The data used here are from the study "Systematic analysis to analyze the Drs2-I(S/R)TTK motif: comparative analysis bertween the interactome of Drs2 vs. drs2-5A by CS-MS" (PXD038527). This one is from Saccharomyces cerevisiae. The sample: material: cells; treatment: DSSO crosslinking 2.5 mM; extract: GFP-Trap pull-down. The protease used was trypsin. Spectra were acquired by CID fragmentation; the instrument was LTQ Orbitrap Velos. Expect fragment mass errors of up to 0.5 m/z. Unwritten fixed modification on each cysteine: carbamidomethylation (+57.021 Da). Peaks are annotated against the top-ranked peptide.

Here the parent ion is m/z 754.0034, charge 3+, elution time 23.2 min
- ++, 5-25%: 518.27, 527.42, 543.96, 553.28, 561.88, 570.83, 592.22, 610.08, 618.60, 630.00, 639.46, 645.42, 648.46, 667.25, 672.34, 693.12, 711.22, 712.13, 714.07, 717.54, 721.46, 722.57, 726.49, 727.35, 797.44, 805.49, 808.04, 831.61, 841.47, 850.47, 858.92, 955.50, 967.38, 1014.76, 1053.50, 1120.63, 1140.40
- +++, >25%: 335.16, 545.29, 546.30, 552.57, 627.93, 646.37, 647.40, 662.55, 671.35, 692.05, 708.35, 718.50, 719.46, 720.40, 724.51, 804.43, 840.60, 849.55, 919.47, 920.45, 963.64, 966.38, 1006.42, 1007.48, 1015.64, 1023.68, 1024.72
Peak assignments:
  335.16 y3
  518.27 b11-H2O++
  527.42 b11++
  545.29 y5
  546.30 y5 isotope
  553.28 b6
  561.88 b12-H2O++
  570.83 b12++
  627.93 b13++
  646.37 y6
  667.25 b7
  671.35 b14++
  797.44 y16++
  804.43 y8
  805.49 y8 isotope
  808.04 b17++
  919.47 y9
  920.45 y9 isotope
  963.64 b20++
  966.38 b10
  967.38 b10 isotope
  1006.42 y10
  1007.48 y10 isotope
  1053.50 b11
  1120.63 y11
  1140.40 b12
Candidates, best first:
1. AEGSHANSPDSSNSN[+0.9840]GTTPISTK (confidence 95%)
Formula: C89H142N28O41 | Monoisotopic mass: 2258.9887 Da | Intensity explained: 49% | Cleavages seen: 11 of 22 | Precursor neutral mass: 2258.988 Da